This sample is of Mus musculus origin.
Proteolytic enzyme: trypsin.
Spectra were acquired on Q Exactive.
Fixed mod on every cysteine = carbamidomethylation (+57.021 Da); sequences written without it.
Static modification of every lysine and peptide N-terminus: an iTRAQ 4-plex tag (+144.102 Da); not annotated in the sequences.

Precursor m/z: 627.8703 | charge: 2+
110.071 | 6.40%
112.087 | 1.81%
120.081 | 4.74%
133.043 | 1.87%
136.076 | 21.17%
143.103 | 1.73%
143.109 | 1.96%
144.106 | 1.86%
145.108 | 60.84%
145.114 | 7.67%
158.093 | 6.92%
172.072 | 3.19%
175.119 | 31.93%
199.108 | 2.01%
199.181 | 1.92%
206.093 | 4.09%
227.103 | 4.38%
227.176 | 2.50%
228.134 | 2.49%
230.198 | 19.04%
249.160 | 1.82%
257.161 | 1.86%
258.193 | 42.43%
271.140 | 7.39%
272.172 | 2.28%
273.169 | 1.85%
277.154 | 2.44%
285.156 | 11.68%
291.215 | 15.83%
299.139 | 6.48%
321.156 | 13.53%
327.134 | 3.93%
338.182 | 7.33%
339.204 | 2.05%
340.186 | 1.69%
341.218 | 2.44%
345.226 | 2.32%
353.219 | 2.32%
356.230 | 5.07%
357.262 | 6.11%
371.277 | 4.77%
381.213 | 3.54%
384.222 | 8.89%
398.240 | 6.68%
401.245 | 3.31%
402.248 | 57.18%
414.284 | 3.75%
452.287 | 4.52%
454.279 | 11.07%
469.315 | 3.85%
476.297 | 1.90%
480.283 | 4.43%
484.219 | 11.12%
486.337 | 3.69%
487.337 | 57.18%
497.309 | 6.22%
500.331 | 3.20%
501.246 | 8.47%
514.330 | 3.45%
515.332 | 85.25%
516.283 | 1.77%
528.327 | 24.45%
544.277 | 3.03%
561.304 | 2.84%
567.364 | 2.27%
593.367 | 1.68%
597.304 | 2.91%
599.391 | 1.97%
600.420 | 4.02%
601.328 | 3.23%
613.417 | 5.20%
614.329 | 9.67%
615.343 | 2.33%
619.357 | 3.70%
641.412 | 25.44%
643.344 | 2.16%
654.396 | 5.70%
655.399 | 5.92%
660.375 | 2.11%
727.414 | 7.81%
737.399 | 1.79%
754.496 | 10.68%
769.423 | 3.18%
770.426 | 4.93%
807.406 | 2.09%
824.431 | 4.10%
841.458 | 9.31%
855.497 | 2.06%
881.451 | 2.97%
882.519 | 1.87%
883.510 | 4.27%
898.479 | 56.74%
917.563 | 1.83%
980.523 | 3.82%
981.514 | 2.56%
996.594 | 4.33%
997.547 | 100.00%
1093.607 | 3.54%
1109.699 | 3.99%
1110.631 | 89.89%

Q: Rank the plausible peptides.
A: IVGNLLYYR, 0.99

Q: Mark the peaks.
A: {"y1 +R": 175.119, "y2 +Y": 338.182, "y3 +Y": 501.246, "y4 +L": 614.329, "y5 +L": 727.414, "y6 +N": 841.458, "y7 +G": 898.479, "y8 +V": 997.547, "b1 +I": 258.193, "b2 +V": 357.262, "b3 +G": 414.284, "b4 +N": 528.327, "b5 +L": 641.412, "b6 +L": 754.496, "b7 +Y": 917.563, "y1-NH3": 158.093, "y2-NH3": 321.156, "y3-NH3": 484.219, "y4-NH3": 597.304, "y6-NH3": 824.431, "y7-NH3": 881.451, "y8-NH3": 980.523, "a1": 230.198, "a4": 500.331, "a5": 613.417, "precursor-NH3(2+)": 619.357, "int(GN)": 172.072, "int(LL-CO)": 199.181, "int(LL)": 227.176, "int(NL)": 228.134, "int(LY-CO)": 249.160, "int(VGN)": 271.140, "int(LY)": 277.154, "int(GNL)": 285.156, "int(YY-CO)": 299.139, "int(YY)": 327.134, "int(NLL)": 341.218, "int(VGNL)": 384.222, "int(GNLL)": 398.240, "imm(R-NH3)": 112.087, "imm(Y)": 136.076, "intact tag": 145.108}

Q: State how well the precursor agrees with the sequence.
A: Theoretical m/z 627.8700; mass error +0.5 ppm.

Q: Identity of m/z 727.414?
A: m/z 727.414 is assigned as y5, that is, the last 5 residues (LLYYR), charge 1+.